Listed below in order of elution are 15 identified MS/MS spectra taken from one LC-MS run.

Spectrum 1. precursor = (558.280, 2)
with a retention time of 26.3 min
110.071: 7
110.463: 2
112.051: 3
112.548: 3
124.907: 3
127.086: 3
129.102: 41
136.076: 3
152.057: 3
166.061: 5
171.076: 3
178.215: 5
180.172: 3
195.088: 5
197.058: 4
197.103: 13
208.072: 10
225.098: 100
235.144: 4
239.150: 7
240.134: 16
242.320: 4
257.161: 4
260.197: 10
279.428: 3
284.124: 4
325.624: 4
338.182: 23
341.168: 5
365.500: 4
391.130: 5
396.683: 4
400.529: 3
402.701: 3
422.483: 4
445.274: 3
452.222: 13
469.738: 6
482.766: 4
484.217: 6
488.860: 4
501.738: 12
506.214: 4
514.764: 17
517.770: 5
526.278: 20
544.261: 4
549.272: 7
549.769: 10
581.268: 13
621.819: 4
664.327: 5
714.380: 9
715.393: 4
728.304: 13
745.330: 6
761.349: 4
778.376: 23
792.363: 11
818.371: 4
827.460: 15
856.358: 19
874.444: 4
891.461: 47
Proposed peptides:
  SHINEM[Oxidation]QKI (99%)
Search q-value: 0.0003 | Order not fixed by the main ion series: K8-I9
Peaks accounted for: 225.10: b2, 891.46: y7, 338.18: b3, 778.38: y6, 526.28: prec-CH4SO(2+), 856.36: b7, 514.76: y8(2+), 827.46: y7-CH4SO, 452.22: b4, 728.30: b6, 581.27: b5, 197.10: a2, 792.36: b7-CH4SO, 549.77: prec-NH3(2+), 260.20: y2, 714.38: y6-CH4SO, 110.07: H immonium, 549.27: prec-H2O(2+), 484.22: b8-NH3(2+), 391.13: internal NEM[Oxidation], 664.33: y5, 761.35: y6-NH3, 482.77: y8-CH4SO(2+), 257.16: internal QK

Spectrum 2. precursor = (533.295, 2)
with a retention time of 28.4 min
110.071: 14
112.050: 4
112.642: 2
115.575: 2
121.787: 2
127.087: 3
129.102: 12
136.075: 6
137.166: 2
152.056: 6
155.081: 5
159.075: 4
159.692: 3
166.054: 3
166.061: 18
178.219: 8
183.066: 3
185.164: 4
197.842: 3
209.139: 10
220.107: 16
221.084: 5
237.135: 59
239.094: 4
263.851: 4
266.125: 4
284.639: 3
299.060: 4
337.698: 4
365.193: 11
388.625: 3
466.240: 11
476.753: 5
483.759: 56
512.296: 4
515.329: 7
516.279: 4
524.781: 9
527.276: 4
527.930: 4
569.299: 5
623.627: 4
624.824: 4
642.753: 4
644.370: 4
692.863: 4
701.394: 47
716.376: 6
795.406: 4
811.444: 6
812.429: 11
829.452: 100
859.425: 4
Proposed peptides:
  VHQGEVQRL (99%)
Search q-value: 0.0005 | Protein match: FYVE and coiled-coil domain-containing protein 1 (FYCO1, Q9BQS8) | Order not fixed by the main ion series: V6-L9
Peaks accounted for: 829.45: y7, 237.14: b2, 483.76: y8(2+), 701.39: y6, 110.07: H immonium, 365.19: b3, 812.43: y7-NH3, 209.14: a2, 524.78: prec-NH3(2+), 515.33: y4, 811.44: y7-H2O, 644.37: y5, 266.13: internal HQ

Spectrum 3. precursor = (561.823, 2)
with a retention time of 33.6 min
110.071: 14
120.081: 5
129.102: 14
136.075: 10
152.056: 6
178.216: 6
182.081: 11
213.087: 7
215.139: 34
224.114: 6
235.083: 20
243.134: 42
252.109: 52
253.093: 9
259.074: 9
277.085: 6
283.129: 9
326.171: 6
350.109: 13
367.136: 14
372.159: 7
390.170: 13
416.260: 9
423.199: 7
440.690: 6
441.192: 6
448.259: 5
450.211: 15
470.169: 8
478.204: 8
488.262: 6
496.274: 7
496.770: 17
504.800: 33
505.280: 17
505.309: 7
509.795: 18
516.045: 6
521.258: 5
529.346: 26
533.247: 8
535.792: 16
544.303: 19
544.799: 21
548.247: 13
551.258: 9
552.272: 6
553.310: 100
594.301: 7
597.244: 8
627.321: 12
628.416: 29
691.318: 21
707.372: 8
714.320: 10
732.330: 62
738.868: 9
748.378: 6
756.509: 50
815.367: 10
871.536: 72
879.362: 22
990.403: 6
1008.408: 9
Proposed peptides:
  NHDKVLQRL (99%)
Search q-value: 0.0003 | Protein match: Pleckstrin homology domain-containing family M member 2 (PLEKHM2, Q8IWE5) | Order not fixed by the main ion series: Q7-R8
Peaks accounted for: 553.31: prec-NH3(2+), 871.54: y7, 252.11: b2, 756.51: y6, 504.80: y8(2+), 628.42: y5, 529.35: y4, 235.08: b2-NH3, 110.07: H immonium, 367.14: b3, 350.11: b3-NH3, 416.26: y3, 253.09: internal HD, 478.20: b4-NH3, 496.27: b8(2+), 594.30: b5, 224.11: a2

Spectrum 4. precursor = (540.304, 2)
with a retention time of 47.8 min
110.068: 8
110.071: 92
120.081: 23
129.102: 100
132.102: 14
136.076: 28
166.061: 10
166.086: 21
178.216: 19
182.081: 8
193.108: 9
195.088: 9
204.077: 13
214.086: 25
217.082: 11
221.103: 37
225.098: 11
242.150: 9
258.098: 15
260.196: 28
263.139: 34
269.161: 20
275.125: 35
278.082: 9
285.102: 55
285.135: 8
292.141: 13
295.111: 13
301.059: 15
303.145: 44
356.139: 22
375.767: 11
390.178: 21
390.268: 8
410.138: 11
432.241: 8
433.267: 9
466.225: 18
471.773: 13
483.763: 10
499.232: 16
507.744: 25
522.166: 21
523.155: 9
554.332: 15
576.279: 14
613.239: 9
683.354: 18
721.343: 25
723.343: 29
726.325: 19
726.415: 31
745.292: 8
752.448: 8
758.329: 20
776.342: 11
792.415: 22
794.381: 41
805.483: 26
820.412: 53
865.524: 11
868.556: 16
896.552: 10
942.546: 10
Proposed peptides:
  HHFIEGVKI (98%)
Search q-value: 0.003 | Protein match: Interferon-induced protein with tetratricopeptide repeats 2 (IFIT2, P09913) | Order not fixed by the main ion series: F3-G6
Peaks accounted for: 110.07: H immonium, 820.41: b7, 275.13: b2, 260.20: y2, 805.48: y7, 721.34: b6, 120.08: F immonium, 792.42: a7, 132.10: y1, 471.77: y8(2+), 942.55: y8
Probably co-isolated: M[Oxidation]HAFSVSHF (2+, m/z 539.74): 166.09: y1, 285.10: b2, 303.15: y2, 356.14: b3, 390.18: y3, 576.28: y5, 723.34: y6, 776.34: b7, 794.38: y7

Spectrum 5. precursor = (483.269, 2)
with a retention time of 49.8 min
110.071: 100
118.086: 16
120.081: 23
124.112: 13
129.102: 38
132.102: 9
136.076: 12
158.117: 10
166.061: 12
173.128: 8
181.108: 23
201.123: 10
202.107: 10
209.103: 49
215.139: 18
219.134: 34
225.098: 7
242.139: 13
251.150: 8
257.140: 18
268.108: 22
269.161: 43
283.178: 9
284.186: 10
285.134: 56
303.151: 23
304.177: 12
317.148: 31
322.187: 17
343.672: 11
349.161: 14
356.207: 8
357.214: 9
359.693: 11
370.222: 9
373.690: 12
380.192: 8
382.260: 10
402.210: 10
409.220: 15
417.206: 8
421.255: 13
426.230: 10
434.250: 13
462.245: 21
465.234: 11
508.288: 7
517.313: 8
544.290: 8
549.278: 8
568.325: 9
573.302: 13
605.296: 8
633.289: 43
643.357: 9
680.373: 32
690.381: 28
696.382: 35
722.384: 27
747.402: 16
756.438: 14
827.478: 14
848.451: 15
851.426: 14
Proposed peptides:
  KFLGATETV (90%)
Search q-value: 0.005 | Protein match: Solute carrier family 2, facilitated glucose transporter member 2 (SLC2A2, P11168) | Order not fixed by the main ion series: K1-A5, T6-E7
Peaks accounted for: 219.13: y2, 120.08: F immonium, 118.09: y1, 747.40: b7, 848.45: b8, 201.12: y2-H2O, 517.31: b5
Probably co-isolated: HAIVFQHI (2+, m/z 482.77): 132.10: y1, 209.10: b2, 269.16: y2, 322.19: b3, 421.26: b4, 544.29: y4, 568.33: b5, 643.36: y5, 696.38: b6, 756.44: y6, 827.48: y7

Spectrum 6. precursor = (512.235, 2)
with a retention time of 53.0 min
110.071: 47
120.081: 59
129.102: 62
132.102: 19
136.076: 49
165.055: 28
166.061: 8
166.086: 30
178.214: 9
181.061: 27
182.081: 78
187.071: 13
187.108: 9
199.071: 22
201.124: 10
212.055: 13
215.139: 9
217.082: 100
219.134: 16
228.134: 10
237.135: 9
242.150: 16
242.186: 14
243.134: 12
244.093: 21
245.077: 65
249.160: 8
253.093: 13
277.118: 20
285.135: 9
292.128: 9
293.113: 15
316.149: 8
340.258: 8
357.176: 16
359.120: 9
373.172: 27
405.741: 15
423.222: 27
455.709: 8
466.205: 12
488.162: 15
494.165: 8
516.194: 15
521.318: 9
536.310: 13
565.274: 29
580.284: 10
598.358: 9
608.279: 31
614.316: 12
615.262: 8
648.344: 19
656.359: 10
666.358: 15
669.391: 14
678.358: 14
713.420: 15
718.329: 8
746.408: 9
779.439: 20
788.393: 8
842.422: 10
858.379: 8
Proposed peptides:
  DENELKEF (99%)
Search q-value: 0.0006 | Protein match: Ras GTPase-activating protein-binding protein 2 (G3BP2, Q9UN86) | Order not fixed by the main ion series: D1-E2, K6-E7
Peaks accounted for: 217.08: a2, 245.08: b2, 120.08: F immonium, 166.09: y1, 423.22: y3, 277.12: y2-H2O, 357.18: internal NEL, 488.16: b4, 536.31: y4, 359.12: b3, 858.38: b7

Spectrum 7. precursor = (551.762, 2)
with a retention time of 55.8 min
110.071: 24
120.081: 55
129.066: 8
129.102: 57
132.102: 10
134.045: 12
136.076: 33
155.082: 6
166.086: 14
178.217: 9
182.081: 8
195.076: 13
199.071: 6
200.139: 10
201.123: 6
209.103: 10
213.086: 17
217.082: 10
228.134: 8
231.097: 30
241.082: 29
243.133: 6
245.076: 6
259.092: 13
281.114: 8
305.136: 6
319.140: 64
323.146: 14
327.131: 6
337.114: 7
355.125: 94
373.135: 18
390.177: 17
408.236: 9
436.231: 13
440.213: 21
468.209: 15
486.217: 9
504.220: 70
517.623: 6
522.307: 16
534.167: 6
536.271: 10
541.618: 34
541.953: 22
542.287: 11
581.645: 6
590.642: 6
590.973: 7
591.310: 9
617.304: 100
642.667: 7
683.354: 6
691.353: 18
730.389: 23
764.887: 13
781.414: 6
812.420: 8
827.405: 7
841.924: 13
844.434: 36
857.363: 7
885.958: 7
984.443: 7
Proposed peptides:
  EENLLNAHY (99%)
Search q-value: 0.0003 | Protein match: Zinc finger protein 407 (ZNF407, Q9C0G0) | Order not fixed by the main ion series: none
Peaks accounted for: 617.30: y5, 355.13: b3-H2O, 504.22: y4, 319.14: y2, 844.43: y7, 136.08: Y immonium, 231.10: a2, 241.08: b2-H2O, 110.07: H immonium, 730.39: y6, 373.14: b3, 390.18: y3, 468.21: b4-H2O, 323.15: internal NAH, 436.23: internal LNAH, 259.09: b2, 209.10: internal AH, 200.14: internal NL-CO, 486.22: b4, 182.08: y1, 228.13: internal NL, 827.41: y7-NH3

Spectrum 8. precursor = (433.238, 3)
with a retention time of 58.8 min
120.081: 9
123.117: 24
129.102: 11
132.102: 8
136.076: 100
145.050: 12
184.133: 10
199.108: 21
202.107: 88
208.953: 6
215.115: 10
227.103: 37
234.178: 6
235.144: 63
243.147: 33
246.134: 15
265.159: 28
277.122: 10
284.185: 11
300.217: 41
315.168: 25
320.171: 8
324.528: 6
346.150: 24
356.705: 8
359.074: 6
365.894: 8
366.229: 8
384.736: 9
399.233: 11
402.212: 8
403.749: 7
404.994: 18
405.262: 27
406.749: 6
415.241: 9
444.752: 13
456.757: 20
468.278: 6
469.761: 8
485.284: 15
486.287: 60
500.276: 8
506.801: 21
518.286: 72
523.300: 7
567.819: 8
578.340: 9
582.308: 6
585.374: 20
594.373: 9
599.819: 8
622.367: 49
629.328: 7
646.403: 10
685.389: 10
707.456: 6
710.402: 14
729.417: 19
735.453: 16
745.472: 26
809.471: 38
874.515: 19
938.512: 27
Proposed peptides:
  VYPEVKRLM[Oxidation]F (99%)
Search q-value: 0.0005 | Protein match: Cytochrome P450 26A1 (CYP26A1, O43174) | Order not fixed by the main ion series: R7-F10
Peaks accounted for: 136.08: Y immonium, 518.29: y8(2+), 235.14: a2, 486.29: y8-CH4SO(2+), 809.47: y6, 938.51: y7, 745.47: y6-CH4SO, 874.52: y7-CH4SO, 710.40: y5, 646.40: y5-CH4SO, 120.08: F immonium, 469.76: y7(2+), 599.82: y9(2+), 567.82: y9-CH4SO(2+), 582.31: y4

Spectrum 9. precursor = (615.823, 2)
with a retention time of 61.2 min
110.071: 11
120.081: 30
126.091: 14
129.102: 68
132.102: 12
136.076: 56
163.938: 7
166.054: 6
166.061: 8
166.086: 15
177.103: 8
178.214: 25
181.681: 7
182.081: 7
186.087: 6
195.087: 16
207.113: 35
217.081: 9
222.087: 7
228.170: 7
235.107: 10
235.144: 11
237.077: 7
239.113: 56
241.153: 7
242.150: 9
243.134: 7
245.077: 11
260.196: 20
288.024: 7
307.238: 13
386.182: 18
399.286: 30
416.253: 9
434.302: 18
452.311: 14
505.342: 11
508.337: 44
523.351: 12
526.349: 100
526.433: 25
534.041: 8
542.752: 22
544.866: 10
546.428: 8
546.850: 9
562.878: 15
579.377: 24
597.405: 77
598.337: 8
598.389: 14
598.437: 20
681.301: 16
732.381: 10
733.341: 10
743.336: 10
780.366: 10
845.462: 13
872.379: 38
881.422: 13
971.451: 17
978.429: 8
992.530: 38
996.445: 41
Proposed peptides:
  THFLDEEVKL (99%)
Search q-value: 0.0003 | Protein match: Ferritin light chain (FTL, P02792) | Order not fixed by the main ion series: T1-H2, D5-E6
Peaks accounted for: 239.11: b2, 872.38: b7, 992.53: y8, 120.08: F immonium, 260.20: y2, 386.18: b3, 971.45: b8, 845.46: y7, 132.10: y1, 110.07: H immonium, 743.34: b6, 732.38: y6

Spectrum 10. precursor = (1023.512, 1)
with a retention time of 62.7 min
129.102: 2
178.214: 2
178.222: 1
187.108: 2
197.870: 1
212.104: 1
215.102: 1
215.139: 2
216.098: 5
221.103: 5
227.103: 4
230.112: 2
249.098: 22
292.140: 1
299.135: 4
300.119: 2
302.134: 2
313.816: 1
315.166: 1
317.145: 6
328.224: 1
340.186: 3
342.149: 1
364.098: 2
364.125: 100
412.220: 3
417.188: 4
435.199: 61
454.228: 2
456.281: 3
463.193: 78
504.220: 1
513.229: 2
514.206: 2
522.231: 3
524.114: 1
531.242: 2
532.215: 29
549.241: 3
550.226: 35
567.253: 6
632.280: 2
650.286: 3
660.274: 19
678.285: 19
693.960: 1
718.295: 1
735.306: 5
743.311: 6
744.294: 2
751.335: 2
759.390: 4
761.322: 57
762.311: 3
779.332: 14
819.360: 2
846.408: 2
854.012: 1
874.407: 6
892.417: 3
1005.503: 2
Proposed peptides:
  [Gln->pyro-Glu]-QHDVSQTLL (99%)
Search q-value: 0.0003 | Protein match: S1 RNA-binding domain-containing protein 1 (SRBD1, Q8N5C6) | Order not fixed by the main ion series: Q1-H2
Peaks accounted for: 364.13: b3, 463.19: b4, 435.20: a4, 761.32: b7-H2O, 550.23: b5, 532.22: b5-H2O, 249.10: b2, 678.29: b6, 660.27: b6-H2O, 779.33: b7, 874.41: b8-H2O, 317.15: internal SQT, 221.10: a2, 216.10: internal SQ, 299.14: internal SQT-H2O, 650.29: a6, 456.28: y4-H2O, 522.23: a5, 892.42: b8, 762.31: b7-NH3, 215.14: internal TL, 230.11: internal QT, 1005.50: prec-H2O, 187.11: internal VS, 751.34: a7, 302.13: internal DVS, 212.10: internal QT-H2O, 328.22: y3-H2O, 315.17: internal VSQ, 215.10: internal DV

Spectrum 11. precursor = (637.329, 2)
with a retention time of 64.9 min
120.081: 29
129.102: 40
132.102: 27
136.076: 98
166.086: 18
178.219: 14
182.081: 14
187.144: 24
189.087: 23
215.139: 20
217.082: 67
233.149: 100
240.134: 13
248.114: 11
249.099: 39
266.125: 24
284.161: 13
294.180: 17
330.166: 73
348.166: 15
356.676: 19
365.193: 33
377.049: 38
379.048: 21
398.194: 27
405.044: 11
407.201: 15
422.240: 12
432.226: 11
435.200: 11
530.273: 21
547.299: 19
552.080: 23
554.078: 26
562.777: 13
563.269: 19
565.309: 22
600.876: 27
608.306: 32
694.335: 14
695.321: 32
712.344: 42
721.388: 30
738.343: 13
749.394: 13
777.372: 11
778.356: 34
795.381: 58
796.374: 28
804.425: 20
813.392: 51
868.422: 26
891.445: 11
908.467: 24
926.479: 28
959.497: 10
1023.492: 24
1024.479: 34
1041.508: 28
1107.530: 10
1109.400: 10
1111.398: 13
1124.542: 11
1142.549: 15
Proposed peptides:
  QHVSLM[Oxidation]TLDTI (99%)
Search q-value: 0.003 | Order not fixed by the main ion series: Q1-H2, S4-L5
Peaks accounted for: 233.15: y2, 330.17: y3-H2O, 217.08: internal DT, 795.38: b7-H2O, 813.39: b7, 712.34: b6, 249.10: b2-NH3, 1024.48: b9-NH3, 365.19: b3, 695.32: b6-NH3, 926.48: b8, 1041.51: b9, 398.19: b7-H2O(2+), 132.10: y1, 266.13: b2, 908.47: b8-H2O, 1023.49: b9-H2O, 189.09: internal DT-CO, 565.31: b5, 215.14: y2-H2O, 804.43: y7-H2O, 547.30: b5-H2O, 563.27: b10-NH3(2+), 356.68: b6(2+), 1142.55: b10, 348.17: b3-NH3, 407.20: b7(2+), 694.34: b6-H2O, 749.39: b7-CH4SO, 562.78: b10-H2O(2+), 248.11: b2-H2O, 1124.54: b10-H2O, 891.45: y8-H2O, 435.20: b4-NH3

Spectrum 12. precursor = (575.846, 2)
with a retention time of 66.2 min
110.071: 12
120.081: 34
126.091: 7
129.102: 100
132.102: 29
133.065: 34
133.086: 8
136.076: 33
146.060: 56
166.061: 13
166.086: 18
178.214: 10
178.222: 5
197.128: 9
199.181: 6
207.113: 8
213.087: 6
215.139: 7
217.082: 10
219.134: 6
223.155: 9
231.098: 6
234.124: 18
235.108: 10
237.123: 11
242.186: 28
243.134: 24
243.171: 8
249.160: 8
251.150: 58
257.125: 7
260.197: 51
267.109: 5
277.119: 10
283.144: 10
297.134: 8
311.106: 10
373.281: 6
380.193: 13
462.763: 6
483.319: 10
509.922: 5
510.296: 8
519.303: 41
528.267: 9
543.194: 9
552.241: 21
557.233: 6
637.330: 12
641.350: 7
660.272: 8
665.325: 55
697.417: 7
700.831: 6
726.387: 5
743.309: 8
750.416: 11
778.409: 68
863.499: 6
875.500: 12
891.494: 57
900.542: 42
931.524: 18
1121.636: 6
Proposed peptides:
  LHEGDIILKI (99%)
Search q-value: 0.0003 | Protein match: Tight junction protein 2 (TJP2, Q9UDY2) | Order not fixed by the main ion series: G4-D5
Peaks accounted for: 778.41: b7, 251.15: b2, 891.49: b8, 665.33: b6, 260.20: y2, 900.54: y8, 519.30: y9(2+), 132.10: y1, 242.19: y2-H2O, 552.24: b5, 380.19: b3, 637.33: a6, 110.07: H immonium, 750.42: a7, 223.16: a2, 510.30: b9(2+), 243.17: y2-NH3, 863.50: a8, 373.28: y3, 267.11: internal HE

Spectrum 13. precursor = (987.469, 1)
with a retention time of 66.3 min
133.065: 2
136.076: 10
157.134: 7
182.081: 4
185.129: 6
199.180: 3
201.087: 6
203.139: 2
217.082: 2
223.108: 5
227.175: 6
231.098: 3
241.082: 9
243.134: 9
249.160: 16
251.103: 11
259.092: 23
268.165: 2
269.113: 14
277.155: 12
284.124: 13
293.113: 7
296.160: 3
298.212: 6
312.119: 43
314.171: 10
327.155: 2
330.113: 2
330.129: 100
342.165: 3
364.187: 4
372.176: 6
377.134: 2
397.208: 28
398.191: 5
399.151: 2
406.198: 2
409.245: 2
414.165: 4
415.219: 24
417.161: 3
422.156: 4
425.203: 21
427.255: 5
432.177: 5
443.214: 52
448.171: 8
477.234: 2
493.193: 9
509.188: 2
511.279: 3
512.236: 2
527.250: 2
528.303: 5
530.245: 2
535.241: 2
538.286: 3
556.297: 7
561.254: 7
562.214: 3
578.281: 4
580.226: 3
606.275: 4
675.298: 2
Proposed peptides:
  EEAIIYSY (99%)
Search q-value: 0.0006 | Protein match: Serine palmitoyltransferase 1 (SPTLC1, O15269) | Order not fixed by the main ion series: none
Peaks accounted for: 330.13: b3, 443.21: b4, 415.22: a4, 259.09: b2, 425.20: b4-H2O, 249.16: internal IY-CO, 269.11: y2, 277.16: internal IY, 251.10: y2-H2O, 136.08: Y immonium, 314.17: internal EAI, 157.13: internal AI-CO, 556.30: b5, 185.13: internal AI, 298.21: internal AII, 201.09: internal EA, 227.18: internal II, 528.30: a5, 432.18: y3, 427.26: internal EAII, 414.17: y3-H2O, 182.08: y1, 364.19: internal IYS, 231.10: a2, 199.18: internal II-CO, 296.16: internal EAI-H2O, 538.29: b5-H2O, 527.25: y4-H2O

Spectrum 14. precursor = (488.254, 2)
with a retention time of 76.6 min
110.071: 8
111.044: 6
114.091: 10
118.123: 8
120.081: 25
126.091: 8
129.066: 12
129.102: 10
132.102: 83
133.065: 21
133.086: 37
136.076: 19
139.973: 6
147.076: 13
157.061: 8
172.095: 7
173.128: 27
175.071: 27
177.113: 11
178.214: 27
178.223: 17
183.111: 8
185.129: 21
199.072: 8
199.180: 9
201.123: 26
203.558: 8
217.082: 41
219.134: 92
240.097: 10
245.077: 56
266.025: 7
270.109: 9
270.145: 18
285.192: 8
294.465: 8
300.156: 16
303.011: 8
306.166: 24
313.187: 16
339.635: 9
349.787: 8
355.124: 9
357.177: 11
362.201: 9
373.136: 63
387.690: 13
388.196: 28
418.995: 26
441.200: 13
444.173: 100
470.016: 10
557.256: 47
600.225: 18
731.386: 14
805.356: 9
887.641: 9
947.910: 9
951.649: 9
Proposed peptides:
  DEQALLSSI (99%)
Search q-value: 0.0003 | Protein match: Ragulator complex protein LAMTOR1 (LAMTOR1, Q6IAA8) | Order not fixed by the main ion series: D1-E2
Peaks accounted for: 444.17: b4, 219.13: y2, 132.10: y1, 373.14: b3, 245.08: b2, 557.26: b5, 217.08: a2, 175.07: internal SS, 201.12: y2-H2O, 306.17: y3, 185.13: internal AL, 313.19: internal QAL, 147.08: internal SS-CO, 114.09: y1-H2O, 355.12: b3-H2O, 157.06: internal SS-H2O

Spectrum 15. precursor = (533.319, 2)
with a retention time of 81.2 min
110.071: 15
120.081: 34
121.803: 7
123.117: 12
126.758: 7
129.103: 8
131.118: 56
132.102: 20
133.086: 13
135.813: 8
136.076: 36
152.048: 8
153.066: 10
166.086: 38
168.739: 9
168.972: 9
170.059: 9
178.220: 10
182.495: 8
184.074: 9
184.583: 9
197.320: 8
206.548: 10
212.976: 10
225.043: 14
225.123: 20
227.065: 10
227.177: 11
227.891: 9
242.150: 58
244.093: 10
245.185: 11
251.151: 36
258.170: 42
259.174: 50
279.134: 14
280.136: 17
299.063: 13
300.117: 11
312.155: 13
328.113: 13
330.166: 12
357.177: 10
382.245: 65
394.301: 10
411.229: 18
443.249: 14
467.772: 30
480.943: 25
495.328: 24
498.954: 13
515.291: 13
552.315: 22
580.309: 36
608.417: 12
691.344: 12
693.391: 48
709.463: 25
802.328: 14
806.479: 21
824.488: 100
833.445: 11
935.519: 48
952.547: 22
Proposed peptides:
  LQDTLIHLI (99%)
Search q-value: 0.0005 | Protein match: mRNA-decapping enzyme 1A (DCP1A, Q9NPI6) | Order not fixed by the main ion series: none
Peaks accounted for: 824.49: y7, 382.25: y3, 242.15: b2, 935.52: y8-NH3, 467.77: b8(2+), 709.46: y6, 495.33: y4, 952.55: y8, 806.48: y7-H2O, 132.10: y1, 225.12: b2-NH3, 411.23: b7(2+), 110.07: H immonium, 443.25: internal DTLI, 312.16: internal DTL-H2O, 608.42: y5, 330.17: internal DTL, 227.18: y2-H2O, 245.19: y2, 357.18: b3

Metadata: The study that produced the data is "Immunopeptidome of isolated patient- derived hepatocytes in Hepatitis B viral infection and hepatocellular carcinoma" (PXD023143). The analysed material came from Homo sapiens. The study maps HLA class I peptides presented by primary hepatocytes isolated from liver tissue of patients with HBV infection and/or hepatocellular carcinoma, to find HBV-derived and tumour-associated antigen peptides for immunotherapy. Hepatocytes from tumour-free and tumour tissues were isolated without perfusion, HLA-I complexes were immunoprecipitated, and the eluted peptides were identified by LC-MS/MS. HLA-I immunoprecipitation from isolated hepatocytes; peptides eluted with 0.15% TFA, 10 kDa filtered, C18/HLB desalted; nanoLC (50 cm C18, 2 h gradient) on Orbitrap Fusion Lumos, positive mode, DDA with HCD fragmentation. The sample: extract: HLA-I bound peptides (immunoprecipitation). There was no protease digestion in this experiment. MS/MS on Orbitrap Fusion Lumos, fragmentation by HCD.